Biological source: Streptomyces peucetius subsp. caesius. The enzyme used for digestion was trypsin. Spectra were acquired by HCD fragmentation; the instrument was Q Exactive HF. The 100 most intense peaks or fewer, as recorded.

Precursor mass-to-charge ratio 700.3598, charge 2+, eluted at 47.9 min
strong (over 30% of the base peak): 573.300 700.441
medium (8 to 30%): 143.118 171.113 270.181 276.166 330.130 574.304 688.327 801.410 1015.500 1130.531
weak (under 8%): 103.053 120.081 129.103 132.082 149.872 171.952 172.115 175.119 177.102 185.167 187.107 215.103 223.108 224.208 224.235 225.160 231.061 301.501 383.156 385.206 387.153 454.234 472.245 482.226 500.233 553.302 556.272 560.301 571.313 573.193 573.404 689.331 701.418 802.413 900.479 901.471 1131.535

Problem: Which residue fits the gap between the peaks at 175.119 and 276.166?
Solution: Here the gap is 101.047, a match for threonine (T) with its residue mass of 101.048.

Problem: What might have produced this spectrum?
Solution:
- GLVDDVIDPAETR: 99%

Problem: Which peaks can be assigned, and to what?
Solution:
143.12	a2
171.11	b2
172.12	b2 13C
175.12	y1
187.11	internal-VD-CO
215.10	internal-VD
231.06	internal-DD
270.18	b3
276.17	y2
330.13	internal-VDD
385.21	b4
482.23	b5-H2O
500.23	b5
556.27	y5-NH3
573.30	y5
574.30	y5 13C
688.33	y6
689.33	y6 13C
801.41	y7
802.41	y7 13C
900.48	y8
1015.50	y9
1130.53	y10
1131.54	y10 13C

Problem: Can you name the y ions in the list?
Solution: y1, y2, y5, y6, y7, y8, y9 and y10.

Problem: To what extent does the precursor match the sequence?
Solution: The deviation from the calculated m/z of 700.3568 is +4.3 ppm.